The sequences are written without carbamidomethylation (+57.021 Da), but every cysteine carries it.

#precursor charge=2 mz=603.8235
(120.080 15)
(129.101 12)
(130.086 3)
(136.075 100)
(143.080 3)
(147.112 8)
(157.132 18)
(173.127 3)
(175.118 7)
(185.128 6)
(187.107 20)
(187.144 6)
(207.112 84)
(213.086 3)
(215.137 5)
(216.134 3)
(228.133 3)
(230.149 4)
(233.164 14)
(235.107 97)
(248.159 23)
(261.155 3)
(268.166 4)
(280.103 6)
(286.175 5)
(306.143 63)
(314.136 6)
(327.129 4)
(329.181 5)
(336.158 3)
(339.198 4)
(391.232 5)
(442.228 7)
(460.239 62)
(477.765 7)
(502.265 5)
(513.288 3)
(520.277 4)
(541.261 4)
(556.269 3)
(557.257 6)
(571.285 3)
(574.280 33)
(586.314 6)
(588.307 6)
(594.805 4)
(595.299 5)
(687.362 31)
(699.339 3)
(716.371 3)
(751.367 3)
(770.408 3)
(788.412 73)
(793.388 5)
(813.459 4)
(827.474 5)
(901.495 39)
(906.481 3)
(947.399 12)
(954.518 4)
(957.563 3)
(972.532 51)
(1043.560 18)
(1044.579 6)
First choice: YAALTINPDTK
Est. probability: 99%
Modifications: none
Calculated mass: 1205.6292 Da
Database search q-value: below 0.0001
Species: Caenorhabditis elegans
Observed mass: 1205.632 Da
Stretches of unproven order: P8-D9
Peak labels: 147.112 -> y1 +K, 248.159 -> y2 +T, 460.239 -> y4 +PD, 574.280 -> y5 +N, 687.362 -> y6 +I, 788.412 -> y7 +T, 901.495 -> y8 +L, 972.532 -> y9 +A, 1043.560 -> y10 +A, 235.107 -> b2 +YA, 306.143 -> b3 +A, 520.277 -> b5 +LT, 129.101 -> y1-H2O, 130.086 -> y1-NH3, 230.149 -> y2-H2O, 442.228 -> y4-H2O, 556.269 -> y5-H2O, 557.257 -> y5-NH3, 770.408 -> y7-H2O, 954.518 -> y9-H2O, 477.765 -> y9-H2O++, 513.288 -> y10-H2O++, 502.265 -> b5-H2O, 207.112 -> a2, 143.080 -> internal AA, 157.132 -> internal AL-CO, 185.128 -> internal AL, 187.144 -> internal LT-CO, 213.086 -> internal PD, 215.137 -> internal LT, 228.133 -> internal IN, 268.166 -> internal ALT-H2O, 286.175 -> internal ALT, 314.136 -> internal PDT, 327.129 -> internal NPD, 329.181 -> internal TIN, 136.075 -> immonium Y

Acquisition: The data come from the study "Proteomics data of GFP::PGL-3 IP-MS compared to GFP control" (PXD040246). Origin (species): Caenorhabditis elegans. The sample: material: embryos; treatment: heat stress (26 °C); extract: GFP-Trap immunoprecipitation. Peptides were produced with trypsin as the protease. Instrument: Orbitrap Exploris 480, HCD.